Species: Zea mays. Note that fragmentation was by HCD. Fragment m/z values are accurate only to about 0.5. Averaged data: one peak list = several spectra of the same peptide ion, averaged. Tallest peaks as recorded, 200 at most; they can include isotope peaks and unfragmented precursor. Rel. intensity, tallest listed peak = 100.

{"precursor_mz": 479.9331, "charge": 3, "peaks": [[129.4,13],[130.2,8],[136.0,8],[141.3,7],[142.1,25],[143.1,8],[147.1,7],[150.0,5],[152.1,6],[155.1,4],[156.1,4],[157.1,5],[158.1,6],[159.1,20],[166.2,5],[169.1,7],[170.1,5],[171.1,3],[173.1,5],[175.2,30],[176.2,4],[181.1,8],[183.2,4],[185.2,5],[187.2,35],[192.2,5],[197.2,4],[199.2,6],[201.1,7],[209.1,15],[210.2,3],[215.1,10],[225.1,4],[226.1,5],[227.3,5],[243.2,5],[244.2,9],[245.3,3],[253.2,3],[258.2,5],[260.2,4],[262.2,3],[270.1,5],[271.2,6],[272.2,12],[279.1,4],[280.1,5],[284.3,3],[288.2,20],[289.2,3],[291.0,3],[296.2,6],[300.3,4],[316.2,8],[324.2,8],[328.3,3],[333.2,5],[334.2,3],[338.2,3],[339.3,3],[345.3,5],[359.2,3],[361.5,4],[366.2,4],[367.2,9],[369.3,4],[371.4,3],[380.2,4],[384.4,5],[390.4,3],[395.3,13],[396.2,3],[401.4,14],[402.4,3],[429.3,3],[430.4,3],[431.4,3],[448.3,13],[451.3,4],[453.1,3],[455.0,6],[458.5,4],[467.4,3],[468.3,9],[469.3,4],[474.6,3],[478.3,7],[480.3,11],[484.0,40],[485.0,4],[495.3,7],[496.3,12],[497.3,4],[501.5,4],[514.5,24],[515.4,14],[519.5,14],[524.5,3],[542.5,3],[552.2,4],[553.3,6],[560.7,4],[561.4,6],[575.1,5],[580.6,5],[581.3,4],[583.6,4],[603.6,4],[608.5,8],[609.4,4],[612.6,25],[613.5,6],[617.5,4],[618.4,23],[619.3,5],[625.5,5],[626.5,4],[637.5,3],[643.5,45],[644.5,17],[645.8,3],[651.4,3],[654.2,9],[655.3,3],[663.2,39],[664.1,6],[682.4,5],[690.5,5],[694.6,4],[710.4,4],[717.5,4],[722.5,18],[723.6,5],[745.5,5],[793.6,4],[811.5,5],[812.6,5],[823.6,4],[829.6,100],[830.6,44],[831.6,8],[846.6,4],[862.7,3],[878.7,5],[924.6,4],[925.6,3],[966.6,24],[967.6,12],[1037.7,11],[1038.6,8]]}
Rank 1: ITGEAHWEILLR - near certain, 99%
Mods: none | Formula: C66H104N18O18 | Explained intensity: 43%
Fragment annotation: 175.2 y1; 288.2 y2; 401.4 y3; 514.5 y4; 643.5 y5; 829.6 y6; 966.6 y7; 484.0 y7++; 612.6 y10++; 663.2 y11++; 215.1 b2; 272.2 b3; 187.2 a2; 244.2 a3; 519.5 y8++ or b9++; 1037.7 y8 or b9; 159.1 imm W; 402.4 y3 isotope; 644.5 y5 isotope; 830.6 y6 isotope; 967.6 y7 isotope